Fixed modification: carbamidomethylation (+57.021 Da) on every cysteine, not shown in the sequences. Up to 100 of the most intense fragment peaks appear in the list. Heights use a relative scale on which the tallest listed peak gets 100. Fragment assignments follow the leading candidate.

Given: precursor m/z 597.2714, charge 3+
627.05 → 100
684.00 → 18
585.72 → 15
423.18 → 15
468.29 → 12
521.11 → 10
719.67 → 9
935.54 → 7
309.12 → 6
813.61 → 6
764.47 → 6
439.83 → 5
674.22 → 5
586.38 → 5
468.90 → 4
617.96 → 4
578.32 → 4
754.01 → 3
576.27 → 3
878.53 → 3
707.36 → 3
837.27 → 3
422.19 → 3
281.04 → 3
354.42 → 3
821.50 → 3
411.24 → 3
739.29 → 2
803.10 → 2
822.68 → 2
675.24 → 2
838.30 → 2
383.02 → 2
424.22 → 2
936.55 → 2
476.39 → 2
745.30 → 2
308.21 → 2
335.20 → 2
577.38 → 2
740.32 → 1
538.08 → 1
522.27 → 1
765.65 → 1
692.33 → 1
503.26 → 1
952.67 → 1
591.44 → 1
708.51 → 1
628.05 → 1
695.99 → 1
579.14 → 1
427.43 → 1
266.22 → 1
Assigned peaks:
707.36  y6
354.42  y6²⁺
764.47  y7 +G
821.50  y8 +G
411.24  y8²⁺
878.53  y9 +G
439.83  y9²⁺
935.54  y10 +G
468.29  y10²⁺
578.32  y12²⁺ +GY
627.05  y13²⁺ +P
684.00  y14²⁺ +N
719.67  y15²⁺ +A
803.10  y16²⁺ +S[Phospho]
521.11  b5-NH3
674.22  b7-H2O
837.27  b8-H2O
522.27  b5-NH3 iso1
708.51  y6 iso1
765.65  y7 iso1
936.55  y10 iso1
Top hit: QGS[Phospho]ANPGYGGGGPVNLHK - secure, 99%
Modified residues: phosphorylation on S3; Precursor error: -1.2 ppm; Intensity explained: 66%; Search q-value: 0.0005; Order not fixed by the main ion series: Q1-G2, G7-Y8, P13-K18

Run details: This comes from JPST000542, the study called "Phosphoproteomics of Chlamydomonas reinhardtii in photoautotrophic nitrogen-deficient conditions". Conditions of this sample: organism: Chlamydomonas reinhardtii; material: cells; genotype: tar1-1 mutant; medium: photoautotrophic, nitrogen-deficient, air with 5% CO2. Protein cleavage by trypsin. Data acquired on LTQ Orbitrap. Expect fragment mass errors of up to 0.5 m/z.